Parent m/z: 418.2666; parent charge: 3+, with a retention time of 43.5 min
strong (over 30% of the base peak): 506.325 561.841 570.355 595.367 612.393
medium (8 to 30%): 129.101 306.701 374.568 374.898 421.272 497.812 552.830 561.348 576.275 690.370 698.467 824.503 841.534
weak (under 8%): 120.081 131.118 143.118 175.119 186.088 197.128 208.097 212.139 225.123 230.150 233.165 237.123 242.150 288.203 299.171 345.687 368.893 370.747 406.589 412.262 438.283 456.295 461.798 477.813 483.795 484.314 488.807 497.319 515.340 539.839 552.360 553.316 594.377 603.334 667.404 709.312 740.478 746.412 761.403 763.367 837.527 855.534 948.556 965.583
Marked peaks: y1+ +R (175.119), y4+ +AIR (515.340), y5+ +P (612.393), y5++ (306.701), y6++ +K (370.747), y7+ +T (841.534), y7++ (421.272), y8++ +I (477.813), y9++ +G (506.325), y10++ +Q (570.355), b2+ +IQ (242.150), b3+ +G (299.171), b10++ (539.839), y5-NH3+ (595.367), y7-NH3+ (824.503), y9-H2O++ (497.319), y9-NH3++ (497.812), y10-H2O++ (561.348), y10-NH3++ (561.841), b2-NH3+ (225.123), QG internal (186.088), TK-H2O internal (212.139), TK internal (230.150), PAIR internal (438.283)
Candidates: {"IQGITKPAIRR": "99%"}
Formula: C55H101N19O14
Error: +0.3 ppm
Bond coverage: 8 of 10
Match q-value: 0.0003
From protein: Histone H4 (H4c1, P62806)
Position in protein: 27-37
Species: Mus musculus
Specificity: one end was not made by the enzyme

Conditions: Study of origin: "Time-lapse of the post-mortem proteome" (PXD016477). Biological source: Mus musculus. Dentaries cleaned, crushed, HCl-demineralised; pellet resuspended in ammonium bicarbonate/DTT/urea, trypsin digested; nano-LC C18 120 min gradient on Q Exactive, DDA top-10, label-free spectral counting. Sample details: strain: CBB6F1; material: mandible (dentary); genotype: wild type; treatment: post-mortem at 21 °C; time: 24 h post-mortem. Protein cleavage by trypsin. The instrument used was Q Exactive.